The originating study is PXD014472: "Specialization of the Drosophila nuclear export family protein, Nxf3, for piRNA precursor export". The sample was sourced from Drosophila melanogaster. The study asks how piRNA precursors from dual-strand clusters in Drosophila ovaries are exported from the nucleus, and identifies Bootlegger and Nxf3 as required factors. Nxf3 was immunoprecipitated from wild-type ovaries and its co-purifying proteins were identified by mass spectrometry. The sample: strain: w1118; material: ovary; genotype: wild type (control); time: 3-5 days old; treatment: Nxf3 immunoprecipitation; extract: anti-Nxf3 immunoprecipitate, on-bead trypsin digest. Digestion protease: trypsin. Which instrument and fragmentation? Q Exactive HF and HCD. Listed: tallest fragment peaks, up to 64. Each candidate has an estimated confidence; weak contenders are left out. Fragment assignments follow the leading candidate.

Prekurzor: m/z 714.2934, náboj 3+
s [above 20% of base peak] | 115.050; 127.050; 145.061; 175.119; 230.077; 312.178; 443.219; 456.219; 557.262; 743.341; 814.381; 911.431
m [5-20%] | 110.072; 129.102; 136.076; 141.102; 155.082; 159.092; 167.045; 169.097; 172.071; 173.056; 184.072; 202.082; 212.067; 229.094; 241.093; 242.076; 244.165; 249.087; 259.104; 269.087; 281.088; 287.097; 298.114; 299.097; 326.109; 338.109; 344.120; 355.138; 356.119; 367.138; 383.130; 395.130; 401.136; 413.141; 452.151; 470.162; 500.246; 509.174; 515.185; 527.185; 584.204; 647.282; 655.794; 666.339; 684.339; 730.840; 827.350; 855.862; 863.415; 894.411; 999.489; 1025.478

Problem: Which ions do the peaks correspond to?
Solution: 110.072 H immonium; 115.050 b2; 127.050 GS-H2O internal; 141.102 PA-CO internal; 145.061 GS internal; 159.092 W immonium; 169.097 PA internal; 172.071 GN internal; 173.056 GN[+0.9840] internal; 175.119 y1; 202.082 a3; 212.067 b3-H2O; 229.094 NN internal; 230.077 b3; 259.104 a4; 269.087 b4-H2O; 287.097 b4; 312.178 y2; 326.109 b5-H2O; 344.120 b5; 413.141 b6-H2O; 443.219 y3; 456.219 y7 2+; 470.162 b7-H2O; 527.185 b8-H2O; 557.262 y4; 584.204 b9-H2O; 647.282 y12-NH3 2+; 655.794 y12 2+; 743.341 y5; 814.381 y6; 827.350 y17 2+; 855.862 y18 2+; 894.411 y7-NH3; 911.431 y7; 1025.478 y8

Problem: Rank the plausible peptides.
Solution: GGN[+0.9840]GGSGGGGGN[+0.9840]GGGNNPAWNMHR - 95%

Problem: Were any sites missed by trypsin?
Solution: No.

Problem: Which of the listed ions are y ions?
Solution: y1, y2, y3, y4, y5, y6, y7, y8, y12, y17 and y18.